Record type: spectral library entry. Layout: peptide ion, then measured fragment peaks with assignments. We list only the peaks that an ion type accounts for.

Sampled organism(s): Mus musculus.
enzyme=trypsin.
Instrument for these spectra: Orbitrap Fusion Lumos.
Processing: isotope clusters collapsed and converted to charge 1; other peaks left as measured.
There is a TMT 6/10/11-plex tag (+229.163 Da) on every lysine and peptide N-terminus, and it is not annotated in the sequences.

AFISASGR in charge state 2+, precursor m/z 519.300
86.0966 3 imm L/I
120.0814 1 imm F
158.0928 4 y1-NH3
175.1194 6 y1
215.1143 2 y2-NH3
230.1709 8 whole tag
273.2133 2 a1
301.2085 3 b1
302.1467 2 y3-NH3
448.2776 4 b2
477.2437 2 y5
510.2968 2 p-H2O^2+
561.3613 4 b3
590.3275 2 y6
630.3815 2 b4-H2O
648.3947 6 b4
701.4202 1 b5-H2O
719.4326 4 b5
737.3967 3 y7
806.4636 3 b6
1037.5978 100 p
Conf.: 99%

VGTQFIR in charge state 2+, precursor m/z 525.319
86.0966 33 imm L/I
120.0812 39 imm F
158.0930 13 y1-NH3
175.1194 63 y1
230.1707 54 whole tag
301.2445 22 a1
329.2399 16 b1
487.3096 30 b3
615.3678 100 b4
721.4008 22 y6
734.4420 37 a5
762.4365 42 b5
Conf.: 98%

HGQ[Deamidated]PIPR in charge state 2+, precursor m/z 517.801
110.0716 4 imm H
112.0871 1 imm R-NH3
158.0928 2 y1-NH3
175.1194 6 y1
230.1708 18 whole tag
255.1457 17 y2-NH3
272.1723 7 y2
339.2355 3 a1
367.2304 8 b1
424.2520 4 b2
482.3101 29 y4
508.7971 1 p-H2O^2+
525.2996 5 a3
553.2949 26 b3
650.3480 16 b4
668.3747 13 y6
735.4380 10 a5
763.4327 14 b5
1034.5980 100 p
Conf.: 99%

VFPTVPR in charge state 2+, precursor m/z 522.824
158.0928 2 y1-NH3
175.1193 4 y1
230.1706 8 whole tag
255.1456 8 y2-NH3
272.1721 3 y2
301.2444 4 a1
329.2394 7 b1
476.3083 7 b2
513.8208 2 p-H2O^2+
569.3417 6 y5
656.3990 3 b4-H2O
674.4092 8 b4
716.4109 10 y6
745.4835 3 a5
755.4672 1 b5-H2O
773.4777 7 b5
1044.6434 100 p
Conf.: 99%